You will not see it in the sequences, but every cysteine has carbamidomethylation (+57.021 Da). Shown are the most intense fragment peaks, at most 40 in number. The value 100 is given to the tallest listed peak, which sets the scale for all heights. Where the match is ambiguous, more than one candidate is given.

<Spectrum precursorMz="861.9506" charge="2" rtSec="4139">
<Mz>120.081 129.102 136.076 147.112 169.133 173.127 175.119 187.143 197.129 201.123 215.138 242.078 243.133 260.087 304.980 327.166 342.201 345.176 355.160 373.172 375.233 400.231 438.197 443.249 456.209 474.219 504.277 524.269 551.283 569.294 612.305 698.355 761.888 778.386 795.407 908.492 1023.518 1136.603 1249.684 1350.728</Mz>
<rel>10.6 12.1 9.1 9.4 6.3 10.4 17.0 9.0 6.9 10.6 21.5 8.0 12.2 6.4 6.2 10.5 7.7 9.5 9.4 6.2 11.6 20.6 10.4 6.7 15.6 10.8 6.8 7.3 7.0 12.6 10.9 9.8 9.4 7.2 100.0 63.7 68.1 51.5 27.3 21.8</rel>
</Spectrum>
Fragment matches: internal SL-CO = 173.127, y1 = 175.119, internal LT-CO = 187.143, internal LT-H2O = 197.129, internal SL = 201.123, internal LT = 215.138, b3-H2O = 242.078, b3 = 260.087, internal LID = 342.201, a4 = 345.176, b4-H2O = 355.160, b4 = 373.172, y3 = 375.233, internal TLID = 443.249, b5-H2O = 456.209, b5 = 474.219, y4 = 504.277, b6-H2O = 569.294, y6 = 698.355, y7-NH3 = 778.386, y7 = 795.407, y8 = 908.492, y9 = 1023.518, y10 = 1136.603, y11 = 1249.684, y12 = 1350.728
Peptide matches:
  GN[Deamidated]SLTLIDLPGHESLR (confidence 0.95)
Chemical formula: C74H123N21O26; Share of listed intensity explained: 79%; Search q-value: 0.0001; Protein: Signal recognition particle receptor subunit beta (Srprb, P47758); Location: 108-123; Observed mass: 1721.887 Da; Order not fixed by the main ion series: G1-S3, G11-H12, S14-L15

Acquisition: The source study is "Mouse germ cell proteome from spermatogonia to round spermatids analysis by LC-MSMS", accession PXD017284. The biological material was derived from Mus musculus. Sample details: material: male germ cells; fraction: fraction 2. Digestion: trypsin. Acquisition details: instrument Q Exactive HF, fragmentation HCD.